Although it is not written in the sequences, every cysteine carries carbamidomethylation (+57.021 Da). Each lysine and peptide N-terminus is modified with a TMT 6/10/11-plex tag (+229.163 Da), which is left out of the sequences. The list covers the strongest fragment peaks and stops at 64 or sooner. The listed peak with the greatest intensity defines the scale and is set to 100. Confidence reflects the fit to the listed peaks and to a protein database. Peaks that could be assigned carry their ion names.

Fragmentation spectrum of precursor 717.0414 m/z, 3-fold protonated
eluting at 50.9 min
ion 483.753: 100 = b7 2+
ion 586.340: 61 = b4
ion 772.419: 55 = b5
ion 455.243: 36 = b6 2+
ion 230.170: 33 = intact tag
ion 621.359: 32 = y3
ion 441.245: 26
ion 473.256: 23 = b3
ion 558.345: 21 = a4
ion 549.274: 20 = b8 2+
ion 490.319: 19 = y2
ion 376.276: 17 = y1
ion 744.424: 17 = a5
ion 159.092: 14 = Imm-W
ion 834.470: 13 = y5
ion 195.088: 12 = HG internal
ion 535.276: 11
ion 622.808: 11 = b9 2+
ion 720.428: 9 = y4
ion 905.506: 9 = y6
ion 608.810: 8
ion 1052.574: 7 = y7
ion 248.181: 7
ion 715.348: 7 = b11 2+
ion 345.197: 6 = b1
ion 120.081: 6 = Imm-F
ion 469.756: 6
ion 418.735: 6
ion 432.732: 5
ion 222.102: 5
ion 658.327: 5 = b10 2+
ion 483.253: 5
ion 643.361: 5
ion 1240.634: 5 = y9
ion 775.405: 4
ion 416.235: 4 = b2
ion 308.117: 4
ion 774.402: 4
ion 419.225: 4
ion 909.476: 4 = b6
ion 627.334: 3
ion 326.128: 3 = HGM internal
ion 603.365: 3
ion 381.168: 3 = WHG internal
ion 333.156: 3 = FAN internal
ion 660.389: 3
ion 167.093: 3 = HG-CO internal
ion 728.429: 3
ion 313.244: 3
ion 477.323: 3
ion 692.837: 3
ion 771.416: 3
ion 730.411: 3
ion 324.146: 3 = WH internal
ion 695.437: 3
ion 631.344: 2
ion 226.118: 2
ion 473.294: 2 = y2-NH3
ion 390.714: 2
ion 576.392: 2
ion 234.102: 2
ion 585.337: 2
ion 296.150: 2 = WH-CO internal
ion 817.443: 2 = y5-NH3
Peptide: DAGLWHGMFANVMNK [very high]
Chemical formula: C91[13C]8H151N23[15N]2O24S2; Intensity explained: 80%; Bond coverage: 14 of 14; Precursor neutral mass: 2148.102 Da; Order taken from the database: none

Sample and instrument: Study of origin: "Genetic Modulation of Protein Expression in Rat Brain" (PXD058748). The material is from Rattus norvegicus. The digestion used trypsin. Mass spectrometer Orbitrap Fusion, fragmentation HCD.